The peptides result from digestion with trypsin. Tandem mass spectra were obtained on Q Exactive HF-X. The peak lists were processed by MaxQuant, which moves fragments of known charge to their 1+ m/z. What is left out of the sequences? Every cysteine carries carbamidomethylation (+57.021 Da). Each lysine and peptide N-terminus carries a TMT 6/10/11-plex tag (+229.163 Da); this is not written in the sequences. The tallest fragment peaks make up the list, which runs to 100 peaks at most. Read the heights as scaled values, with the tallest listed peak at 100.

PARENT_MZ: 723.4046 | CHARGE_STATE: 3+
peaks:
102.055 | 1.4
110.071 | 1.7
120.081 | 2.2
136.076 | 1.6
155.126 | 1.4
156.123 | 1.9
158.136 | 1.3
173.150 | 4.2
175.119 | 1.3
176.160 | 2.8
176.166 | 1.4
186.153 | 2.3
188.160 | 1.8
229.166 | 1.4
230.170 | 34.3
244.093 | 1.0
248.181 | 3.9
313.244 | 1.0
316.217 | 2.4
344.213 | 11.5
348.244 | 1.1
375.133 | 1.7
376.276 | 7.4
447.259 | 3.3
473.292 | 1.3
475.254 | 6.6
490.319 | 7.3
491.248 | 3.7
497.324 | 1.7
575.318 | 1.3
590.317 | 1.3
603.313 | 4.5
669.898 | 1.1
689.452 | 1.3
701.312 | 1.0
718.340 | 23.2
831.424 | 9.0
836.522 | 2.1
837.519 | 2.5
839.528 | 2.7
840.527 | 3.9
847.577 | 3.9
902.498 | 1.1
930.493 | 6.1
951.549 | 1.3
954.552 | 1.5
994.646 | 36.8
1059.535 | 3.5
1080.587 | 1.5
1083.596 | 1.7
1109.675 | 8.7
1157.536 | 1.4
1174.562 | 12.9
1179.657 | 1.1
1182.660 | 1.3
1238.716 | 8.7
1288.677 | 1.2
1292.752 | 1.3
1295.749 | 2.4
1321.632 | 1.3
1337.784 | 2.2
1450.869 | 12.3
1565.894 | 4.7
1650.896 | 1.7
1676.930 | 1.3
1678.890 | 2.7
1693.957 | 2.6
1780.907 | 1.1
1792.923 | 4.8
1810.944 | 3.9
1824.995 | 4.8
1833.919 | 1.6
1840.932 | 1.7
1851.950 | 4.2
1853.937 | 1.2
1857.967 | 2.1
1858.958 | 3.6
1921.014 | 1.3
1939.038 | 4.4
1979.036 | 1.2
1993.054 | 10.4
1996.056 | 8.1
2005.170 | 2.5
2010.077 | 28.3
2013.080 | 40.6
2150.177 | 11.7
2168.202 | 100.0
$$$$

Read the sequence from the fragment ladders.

In neutral form, the 3+ precursor at m/z 723.4046 has a mass of 2167.192 Da.

y ions in order from the C-terminus, measured from water plus a proton (19.018):
y1 376.276: +357.258 = K(+229.16)
y2 490.319: +114.043 = N
y3 847.577: +357.258 = K(+229.16)
y4 994.646: +147.069 = F
y5 1109.675: +115.029 = D
y6 1238.716: +129.041 = E
y7 1337.784: +99.068 = V
y8 1450.869: +113.085 = L/I
y9 1565.894: +115.025 = D
y10 1693.957: +128.063 = Q
y11 1824.995: +131.038 = M
Subtracting the last y ion from MH+: 343.20 = N with the terminal +229.16

b ions in order from the N-terminus, measured from a proton (1.007):
b1 344.213: +343.206 = N with the terminal +229.16
b2 475.254: +131.041 = M
b3 603.313: +128.059 = Q
b4 718.340: +115.027 = D
b5 831.424: +113.084 = L/I
b6 930.493: +99.069 = V
b7 1059.535: +129.042 = E
b8 1174.562: +115.027 = D
b9 1321.632: +147.070 = F
b10 1678.890: +357.258 = K(+229.16)
b11 1792.923: +114.033 = N
Subtract the last b ion from the whole peptide (MH+, less water): 357.27 = K(+229.16)

The matched peptide reads NMQDLVEDFKNK and has a calculated mass of 2167.192 Da. Telling L from I takes more than these masses.

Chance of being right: 99%
Fragment annotation: y1 = 376.276, y2 = 490.319, y3 = 847.577, y4 = 994.646, y5 = 1109.675, y6 = 1238.716, y7 = 1337.784, y8 = 1450.869, y9 = 1565.894, y10 = 1693.957, y11 = 1824.995, b1 = 344.213, b2 = 475.254, b3 = 603.313, b4 = 718.340, b5 = 831.424, b6 = 930.493, b7 = 1059.535, b8 = 1174.562, b9 = 1321.632, b10 = 1678.890, b11 = 1792.923, y2-NH3 = 473.292, y10-NH3 = 1676.930, b4-NH3 = 701.312, b8-NH3 = 1157.536, a1 = 316.217, a2 = 447.259, a3 = 575.318, a6 = 902.498, a10 = 1650.896, precursor = 2168.202, internal-MQD = 375.133, imm E = 102.055, imm F = 120.081, cleaved tag = 230.170